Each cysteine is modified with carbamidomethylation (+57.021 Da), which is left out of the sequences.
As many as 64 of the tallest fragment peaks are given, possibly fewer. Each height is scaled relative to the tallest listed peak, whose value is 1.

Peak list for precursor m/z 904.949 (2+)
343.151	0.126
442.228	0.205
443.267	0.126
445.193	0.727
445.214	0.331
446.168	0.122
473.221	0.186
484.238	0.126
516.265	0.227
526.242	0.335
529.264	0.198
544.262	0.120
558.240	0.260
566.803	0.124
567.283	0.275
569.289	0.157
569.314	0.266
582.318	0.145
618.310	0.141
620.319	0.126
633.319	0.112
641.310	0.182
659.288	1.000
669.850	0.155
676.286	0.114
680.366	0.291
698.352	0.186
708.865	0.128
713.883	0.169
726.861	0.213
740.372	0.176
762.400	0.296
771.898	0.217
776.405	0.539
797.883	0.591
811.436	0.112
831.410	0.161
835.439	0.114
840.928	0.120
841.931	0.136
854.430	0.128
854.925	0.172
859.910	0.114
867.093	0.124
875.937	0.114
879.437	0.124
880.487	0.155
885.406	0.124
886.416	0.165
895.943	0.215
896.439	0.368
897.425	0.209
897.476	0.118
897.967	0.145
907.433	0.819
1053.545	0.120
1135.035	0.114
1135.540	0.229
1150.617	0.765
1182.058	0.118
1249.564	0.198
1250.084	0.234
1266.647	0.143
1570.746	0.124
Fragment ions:
569.314	y4
698.352	y5 +E
811.436	y6 +L
1150.617	y9 +PEL
633.319	y10²⁺ +D
740.372	y12²⁺ +DV
797.883	y13²⁺ +D
854.430	y14²⁺ +L
445.193	b4
544.262	b5 +V
659.288	b6 +D
566.803	y9-H2O²⁺
526.242	b5-H2O
516.265	a5
895.943	p-H2O²⁺
896.439	p-NH3²⁺
854.925	y14²⁺ iso1
Potential peptides:
1. TLDDVDPELLEMYKK [99%]
Modifications: none
Formula: C80H129N17O28S
Monoisotopic mass: 1807.8914 Da
Matched intensity: 39%
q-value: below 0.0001
Precursor neutral mass: 1807.883 Da
Order not shown by the fragments: P7-L9, M12-K15

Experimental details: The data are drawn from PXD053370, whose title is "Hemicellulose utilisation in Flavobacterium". Taxon: Flavobacterium sp. F52. The sample: strain: DSM2064 (UW101); material: whole cells; medium: minimal A medium with glucose. The enzyme used for digestion was trypsin. Tandem mass spectra were obtained on Orbitrap Fusion.